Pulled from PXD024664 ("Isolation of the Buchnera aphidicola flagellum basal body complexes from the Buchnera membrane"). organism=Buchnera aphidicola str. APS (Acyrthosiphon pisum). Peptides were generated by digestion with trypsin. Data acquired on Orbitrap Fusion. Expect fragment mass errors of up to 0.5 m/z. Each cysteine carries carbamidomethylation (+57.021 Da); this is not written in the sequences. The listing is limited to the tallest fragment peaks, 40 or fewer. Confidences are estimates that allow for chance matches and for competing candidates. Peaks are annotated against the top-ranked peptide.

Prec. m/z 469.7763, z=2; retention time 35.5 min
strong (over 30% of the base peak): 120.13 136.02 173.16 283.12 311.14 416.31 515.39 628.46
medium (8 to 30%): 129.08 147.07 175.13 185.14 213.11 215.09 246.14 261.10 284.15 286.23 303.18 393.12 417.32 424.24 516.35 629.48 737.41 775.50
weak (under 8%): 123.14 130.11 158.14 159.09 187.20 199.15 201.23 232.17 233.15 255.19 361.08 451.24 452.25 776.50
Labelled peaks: 628.46 y5, 283.12 a2, 515.39 y4, 120.13 immonium F, 311.14 b2, 775.50 y6, 629.48 y5 isotope, 175.13 y1, 516.35 y4 isotope, 424.24 b3, 158.14 y1-NH3, 776.50 y6 isotope
Candidate: YFINIIR (secure)
PTMs: none
Theoretical neutral mass: 937.5385 Da
Explained intensity: 51%
Cleavages seen: 4 of 6
Protein match: Uracil-DNA glycosylase (ung, P57280)
Residues: 17-23
Measured neutral mass: 937.538 Da
Order taken from the database: N4-I6